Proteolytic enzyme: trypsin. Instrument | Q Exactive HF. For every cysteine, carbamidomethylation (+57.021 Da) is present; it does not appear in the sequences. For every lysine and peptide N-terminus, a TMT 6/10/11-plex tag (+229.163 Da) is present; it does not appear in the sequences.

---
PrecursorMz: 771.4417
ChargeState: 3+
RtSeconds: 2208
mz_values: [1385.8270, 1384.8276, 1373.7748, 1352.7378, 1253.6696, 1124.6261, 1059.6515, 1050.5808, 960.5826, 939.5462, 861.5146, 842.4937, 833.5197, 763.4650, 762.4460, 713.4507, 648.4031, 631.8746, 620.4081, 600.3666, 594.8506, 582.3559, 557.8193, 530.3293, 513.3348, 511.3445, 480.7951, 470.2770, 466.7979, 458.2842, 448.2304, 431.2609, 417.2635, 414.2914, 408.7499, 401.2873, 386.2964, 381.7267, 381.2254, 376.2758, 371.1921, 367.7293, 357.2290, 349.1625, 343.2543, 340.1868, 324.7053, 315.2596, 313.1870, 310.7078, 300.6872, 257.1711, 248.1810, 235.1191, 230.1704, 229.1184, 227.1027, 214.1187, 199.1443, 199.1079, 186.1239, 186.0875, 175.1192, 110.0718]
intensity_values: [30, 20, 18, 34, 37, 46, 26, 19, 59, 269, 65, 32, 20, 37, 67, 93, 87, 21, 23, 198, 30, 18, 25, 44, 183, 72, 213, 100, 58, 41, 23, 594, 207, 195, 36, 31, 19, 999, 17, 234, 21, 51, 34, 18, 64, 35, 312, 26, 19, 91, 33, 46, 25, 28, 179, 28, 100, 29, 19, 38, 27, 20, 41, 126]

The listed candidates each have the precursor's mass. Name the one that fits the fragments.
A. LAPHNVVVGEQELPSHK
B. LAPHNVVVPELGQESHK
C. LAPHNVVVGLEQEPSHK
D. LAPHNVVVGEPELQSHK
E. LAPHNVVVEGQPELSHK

Answer: E

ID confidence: confident
Assigned peaks:
376.2758: y(1)
513.3348: y(2)
257.1711: y(2)++
600.3666: y(3)
300.6872: y(3)++
713.4507: y(4)
357.2290: y(4)++
842.4937: y(5)
939.5462: y(6)
470.2770: y(6)++
1124.6261: y(8)
1253.6696: y(9)
1352.7378: y(10)
343.2543: b(1)
414.2914: b(2)
511.3445: b(3)
648.4031: b(4)
324.7053: b(4)++
762.4460: b(5)
381.7267: b(5)++
861.5146: b(6)
431.2609: b(6)++
960.5826: b(7)
480.7951: b(7)++
1059.6515: b(8)
530.3293: b(8)++
594.8506: b(9)++
1373.7748: b(11)
582.3559: y(3)-H2O
1050.5808: y(7)-NH3
315.2596: a(1)
386.2964: a(2)
620.4081: a(4)
833.5197: a(6)
186.0875: GQ internal
186.1239: NV-CO internal
199.1079: PE-CO internal
199.1443: VV internal
214.1187: NV internal
227.1027: PE internal
229.1184: VE internal
235.1191: PH internal
313.1870: NVV internal
340.1868: PEL internal
349.1625: PHN internal
448.2304: PHNV internal
110.0718: Imm-H
230.1704: tag ion